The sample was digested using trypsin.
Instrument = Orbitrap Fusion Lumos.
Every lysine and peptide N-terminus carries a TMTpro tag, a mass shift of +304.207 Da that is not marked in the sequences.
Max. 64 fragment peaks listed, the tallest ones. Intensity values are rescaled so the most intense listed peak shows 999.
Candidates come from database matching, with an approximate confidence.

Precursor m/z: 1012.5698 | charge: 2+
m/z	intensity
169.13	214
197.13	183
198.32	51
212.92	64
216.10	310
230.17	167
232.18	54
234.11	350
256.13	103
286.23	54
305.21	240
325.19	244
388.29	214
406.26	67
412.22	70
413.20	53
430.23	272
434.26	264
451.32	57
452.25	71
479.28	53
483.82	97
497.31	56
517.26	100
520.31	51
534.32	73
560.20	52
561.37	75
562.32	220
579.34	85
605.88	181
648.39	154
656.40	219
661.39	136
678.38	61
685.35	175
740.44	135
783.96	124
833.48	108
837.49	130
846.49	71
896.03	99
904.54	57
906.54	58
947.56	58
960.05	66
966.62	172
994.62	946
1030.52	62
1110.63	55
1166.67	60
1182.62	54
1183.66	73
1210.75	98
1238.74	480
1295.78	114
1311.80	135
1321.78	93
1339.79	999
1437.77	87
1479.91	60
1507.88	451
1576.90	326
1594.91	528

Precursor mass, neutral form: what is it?
It is 2023.125 Da, since (m/z − 1.00728) × 2 gives that value.

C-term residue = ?
Residue: serine (S).

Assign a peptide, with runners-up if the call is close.
1) EQKPFTPASPVQS	near certain, 99%

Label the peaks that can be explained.
y2 234.11 | y4 430.23 | y5 517.26 | y7 685.35 | y10 1030.52 | b1 434.26 | b2 562.32 | b3 994.62 | b5 1238.74 | b6 1339.79 | b8 1507.88 | b9 1594.91 | b10++ 846.49 | b11++ 896.03 | b12++ 960.05 | y2-H2O 216.10 | y4-H2O 412.22 | y4-NH3 413.20 | b6-H2O 1321.78 | b6-H2O++ 661.39 | b9-H2O 1576.90 | b10-H2O++ 837.49 | a1 406.26 | a2 534.32 | a3 966.62 | a5 1210.75 | a6 1311.80 | internal PV-CO 169.13 | internal PV 197.13 | internal PAS 256.13 | internal PVQ 325.19 | internal PASPV 452.25 | internal QK 561.37 | intact tag 305.21

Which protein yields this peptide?
Calpastatin (Cast, P51125), residues 211 to 223.

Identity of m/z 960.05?
Peak at m/z 960.05, assigned b12++: the first 12 residues (EQKPFTPASPVQ), charge 2+.